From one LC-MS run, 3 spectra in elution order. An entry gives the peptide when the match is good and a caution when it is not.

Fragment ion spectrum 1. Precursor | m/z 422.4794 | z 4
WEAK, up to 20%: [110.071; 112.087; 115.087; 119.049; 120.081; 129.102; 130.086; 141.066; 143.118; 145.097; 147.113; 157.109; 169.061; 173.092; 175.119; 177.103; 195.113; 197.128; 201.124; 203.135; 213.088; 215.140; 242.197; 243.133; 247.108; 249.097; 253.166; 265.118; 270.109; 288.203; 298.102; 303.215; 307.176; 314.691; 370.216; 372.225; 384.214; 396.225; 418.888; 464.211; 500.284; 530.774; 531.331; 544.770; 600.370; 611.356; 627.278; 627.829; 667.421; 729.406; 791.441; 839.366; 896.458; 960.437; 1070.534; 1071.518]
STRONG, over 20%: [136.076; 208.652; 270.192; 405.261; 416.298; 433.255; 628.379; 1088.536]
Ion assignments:
y(1) +K: 147.113
y(2) +R: 303.215
y(3) +L: 416.298
y(3)^2: 208.652
y(4) +D: 531.331
y(5) +P: 628.379
y(5)^2: 314.691
y(6) +Y: 791.441
y(6)^2: 396.225
y(9)^2 +S[-18.0106]AE: 530.774
y(11)^2 +PP: 627.829
y(11)^3: 418.888
b(2) +RL: 270.192
b(3) +Y: 433.255
b(7)^2: 384.214
b(8) +E: 896.458
y(1)-H2O: 129.102
y(1)-NH3: 130.086
y(5)-NH3: 611.356
b(2)-NH3: 253.166
a(2): 242.197
a(3): 405.261
int S[-18.0106]A: 141.066
int PP: 195.113
int PD: 213.088
int S[-18.0106]AE: 270.109
int PPS[-18.0106]AE: 464.211
int PPS[-18.0106]AEY: 627.278
imm. R-NH3: 112.087
imm. Y: 136.076
Top hit: RLYPPS[-18.0106]AEYPDLRK
Confidence in the match: 0.80
Other possibilities: RLYPPSAE[-18.0106]YPDLRK, probability 0.10

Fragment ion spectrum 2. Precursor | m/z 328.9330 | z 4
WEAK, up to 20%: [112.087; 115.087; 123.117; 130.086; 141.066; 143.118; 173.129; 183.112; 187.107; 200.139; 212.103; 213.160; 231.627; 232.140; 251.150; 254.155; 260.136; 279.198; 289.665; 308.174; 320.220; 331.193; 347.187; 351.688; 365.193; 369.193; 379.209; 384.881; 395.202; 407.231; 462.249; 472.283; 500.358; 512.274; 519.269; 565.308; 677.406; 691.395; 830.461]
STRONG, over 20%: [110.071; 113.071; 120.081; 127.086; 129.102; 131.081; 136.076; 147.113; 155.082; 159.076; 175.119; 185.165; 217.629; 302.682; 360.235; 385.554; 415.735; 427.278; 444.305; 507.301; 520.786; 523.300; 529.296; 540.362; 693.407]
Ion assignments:
y(1) +K: 147.113
y(3) +GR: 360.235
y(4) +F: 507.301
y(4)^2: 254.155
y(6) +GL: 677.406
y(7) +H[+15.9949]: 830.461
y(7)^2: 415.735
y(8)^2 +L: 472.283
y(9)^2 +N: 529.296
y(10)^3 +P: 385.554
b(2) +TG: 159.076
y(1)-H2O: 129.102
y(1)-NH3: 130.086
y(9)-NH3^2: 520.786
b(2)-H2O: 141.066
b(8)-NH3^2: 395.202
a(2): 131.081
imm. H: 110.071
imm. R-NH3: 112.087
imm. F: 120.081
Top hit: TGPNLH[+15.9949]GLFGRK
Confidence in the match: 0.65
Other possibilities: none close

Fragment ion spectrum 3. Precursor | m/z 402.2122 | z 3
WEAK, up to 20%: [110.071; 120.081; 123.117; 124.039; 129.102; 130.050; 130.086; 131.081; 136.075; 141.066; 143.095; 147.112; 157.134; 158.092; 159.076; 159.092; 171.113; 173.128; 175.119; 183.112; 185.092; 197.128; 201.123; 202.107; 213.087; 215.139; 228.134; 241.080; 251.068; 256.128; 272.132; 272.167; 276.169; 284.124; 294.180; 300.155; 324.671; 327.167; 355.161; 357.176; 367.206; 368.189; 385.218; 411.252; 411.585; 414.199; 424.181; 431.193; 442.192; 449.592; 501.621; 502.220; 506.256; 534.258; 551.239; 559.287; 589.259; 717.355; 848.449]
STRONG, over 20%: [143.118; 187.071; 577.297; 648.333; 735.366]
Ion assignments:
y(1) +K: 147.112
y(2) +F: 294.180
y(4) +T[-18.0106]E: 506.256
y(5) +A: 577.297
y(6) +A: 648.333
y(6)^2: 324.671
y(7) +S: 735.366
y(7)^2: 368.189
y(8) +I: 848.449
b(2) +GL: 171.113
b(3) +G: 228.134
b(4) +E: 357.176
y(1)-H2O: 129.102
y(1)-NH3: 130.086
y(2)-H2O: 276.169
y(5)-H2O: 559.287
y(7)-H2O: 717.355
a(2): 143.118
int SA-CO: 131.081
int SA-H2O: 141.066
int SA: 159.076
int IS-CO: 173.128
int IS-H2O: 183.112
int T[-18.0106]E-CO: 185.092
int GE: 187.071
int IS: 201.123
int T[-18.0106]E: 213.087
int AT[-18.0106]E: 284.124
int LGE: 300.155
int AAT[-18.0106]E: 355.161
int AT[-18.0106]EF: 431.193
imm. F: 120.081
Top hit: GLGEISAAT[-18.0106]EFK
Confidence in the match: 0.65
Other possibilities: GLGEISAATE[-18.0106]FK, probability 0.25

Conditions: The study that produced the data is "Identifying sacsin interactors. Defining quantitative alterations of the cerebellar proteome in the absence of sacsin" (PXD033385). Species listed for the study: Homo sapiens and Mus musculus. Mouse cerebellum lysed in 8 M urea, in-solution trypsin digestion, label-free nLC-ESI-MS/MS on Orbitrap Exploris 480; sacsin immunoprecipitation eluates from differentiated SH-SY5Y cells analysed on Q Exactive HF. Conditions of this sample: strain: C57BL/6; material: cerebellum; genotype: Sacs knockout; extract: whole tissue lysate (8 M urea); method: Orbitrap Exploris 480. Digested with trypsin. Fragmentation by HCD.